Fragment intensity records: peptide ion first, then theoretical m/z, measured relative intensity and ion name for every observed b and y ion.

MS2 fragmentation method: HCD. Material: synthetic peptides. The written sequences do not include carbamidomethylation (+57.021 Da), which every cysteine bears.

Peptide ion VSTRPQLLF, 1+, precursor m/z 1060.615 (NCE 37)
166.086 8 y1
187.108 28 b2
279.170 7 y2
444.257 100 b4
541.309 11 b5
617.366 26 y5
669.368 14 b6
773.467 8 y6
782.452 17 b7
874.515 9 y7
895.536 22 b8

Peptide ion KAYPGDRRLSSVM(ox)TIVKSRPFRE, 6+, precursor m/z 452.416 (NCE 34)
148.060 8 y1
200.139 1 b2
226.119 1 y3^2+
274.645 1 y4^2+
304.162 3 y2
307.175 1 y7^3+
340.198 3 y8^3+
352.696 1 y5^2+
353.202 1 b9^3+
363.203 1 b3
377.893 1 y9^3+
396.212 10 y6^2+
411.223 2 b11^3+
444.246 11 b12^3+
460.255 41 b4
460.259 41 y7^2+
460.587 1 y11^3+
493.258 7 b13^3+
509.793 100 y8^2+
517.277 6 b5
526.940 2 b14^3+
548.283 6 y4
566.335 12 y9^2+
616.331 1 b11^2+
616.859 10 y10^2+
665.865 1 b12^2+
690.377 4 y11^2+
739.383 2 b13^2+

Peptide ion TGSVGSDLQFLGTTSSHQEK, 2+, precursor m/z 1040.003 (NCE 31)
147.113 3 y1
159.076 6 b2
246.108 21 b3
276.155 6 y2
345.177 9 b4
402.198 6 b5
404.214 9 y3
541.273 21 y4
604.257 20 b7
628.305 15 y5
715.337 21 y6
717.341 10 b8
816.385 22 y7
845.400 12 b9
867.918 10 y16^2+
917.432 30 y8
917.453 30 y17^2+
960.969 5 y18^2+
974.454 100 y9
992.468 10 b10
1087.538 55 y10
1105.552 7 b11
1234.606 56 y11
1362.665 22 y12
1364.669 5 b14
1475.749 14 y13
1590.776 7 y14
1677.808 6 y15
1734.829 21 y16

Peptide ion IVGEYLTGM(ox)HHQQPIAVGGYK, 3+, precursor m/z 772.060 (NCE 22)
147.113 7 y1
213.160 52 b2
270.181 9 b3
399.224 15 b4
562.287 9 b5
675.371 5 b6
691.830 6 b12^2+
741.370 9 y13^2+
755.859 21 b13^2+
769.880 27 y14^2+
804.461 8 y8
820.404 40 y15^2+
876.946 34 y16^2+
958.478 38 y17^2+
1022.999 8 y18^2+
1051.510 100 y19^2+
1101.044 6 y20^2+

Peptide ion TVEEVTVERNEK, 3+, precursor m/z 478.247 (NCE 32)
147.113 38 y1
201.123 80 b2
276.155 4 y2
387.709 13 y6^2+
390.198 5 y3
438.233 35 y7^2+
459.209 5 b4
487.767 34 y8^2+
552.288 25 y9^2+
616.810 100 y10^2+
659.325 9 b6
666.344 18 y11^2+
675.342 47 y5
758.393 4 b7
774.410 59 y6
875.458 96 y7
974.527 38 y8
1103.569 4 y9

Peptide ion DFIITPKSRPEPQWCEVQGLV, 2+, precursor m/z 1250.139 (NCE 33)
118.086 2 y1
231.170 4 y2
263.103 86 b2
376.187 100 b3
416.250 6 y4
489.271 17 b4
590.318 18 b5
804.392 2 y7
848.446 4 b14^2+
955.483 11 y16^2+
992.983 22 b16^2+
1006.007 5 y17^2+
1042.517 8 b17^2+
1058.599 8 b9
1062.549 4 y18^2+
1106.546 10 b18^2+
1119.091 2 y19^2+
1135.057 6 b19^2+
1191.599 7 b20^2+
1215.583 3 y10
1284.695 9 b11

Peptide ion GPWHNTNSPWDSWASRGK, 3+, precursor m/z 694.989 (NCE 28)
147.113 25 y1
155.081 17 b2
204.134 13 y2
341.161 9 b3
352.696 9 y6^2+
396.212 31 y7^2+
447.267 28 y4
447.696 8 b8^2+
453.725 13 y8^2+
478.220 17 b4
496.223 7 b9^2+
518.305 74 y5
546.765 10 y9^2+
589.262 11 b10^2+
592.263 11 b5
595.291 73 y10^2+
638.807 15 y11^2+
646.776 21 b11^2+
690.292 17 b12^2+
695.829 100 y12^2+
704.384 41 y6
746.352 11 y13^2+
791.416 74 y7
803.374 32 y14^2+
807.353 14 b7
818.850 8 b14^2+
871.903 53 y15^2+
894.385 59 b8
906.443 85 y8
964.943 13 y16^2+
1092.522 33 y9
1189.575 24 y10
1276.607 11 y11

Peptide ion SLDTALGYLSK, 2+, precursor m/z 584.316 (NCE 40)
147.113 100 y1
201.123 97 b2
234.145 62 y2
316.150 23 b3
347.229 48 y3
417.198 6 b4
510.292 22 y4
567.314 60 y5
680.398 38 y6
751.435 19 y7
852.483 15 y8
967.509 28 y9